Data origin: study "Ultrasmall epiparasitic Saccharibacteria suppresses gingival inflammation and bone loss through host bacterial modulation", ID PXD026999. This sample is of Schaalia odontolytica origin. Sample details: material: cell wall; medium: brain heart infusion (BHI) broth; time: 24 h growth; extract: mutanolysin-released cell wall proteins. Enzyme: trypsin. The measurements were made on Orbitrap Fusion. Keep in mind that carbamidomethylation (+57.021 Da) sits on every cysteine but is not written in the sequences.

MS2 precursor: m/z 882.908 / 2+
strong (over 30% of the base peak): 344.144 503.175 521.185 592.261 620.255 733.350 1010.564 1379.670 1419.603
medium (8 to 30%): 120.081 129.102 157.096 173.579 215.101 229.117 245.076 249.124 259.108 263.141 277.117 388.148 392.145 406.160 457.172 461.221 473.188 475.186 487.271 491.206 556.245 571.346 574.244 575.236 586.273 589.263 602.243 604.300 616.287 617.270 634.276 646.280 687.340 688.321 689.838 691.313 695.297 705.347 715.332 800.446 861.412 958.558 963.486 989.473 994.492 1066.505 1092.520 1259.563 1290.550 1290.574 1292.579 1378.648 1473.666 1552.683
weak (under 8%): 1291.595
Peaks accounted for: 687.34 [y6] | 487.27 [y4] | 963.49 [y8] | 1552.68 [y13] | 1092.52 [y9]
Possible sequences: {"VLTDDEEYLAEPSQR": "50%"}
Neutral mass: 1763.801 Da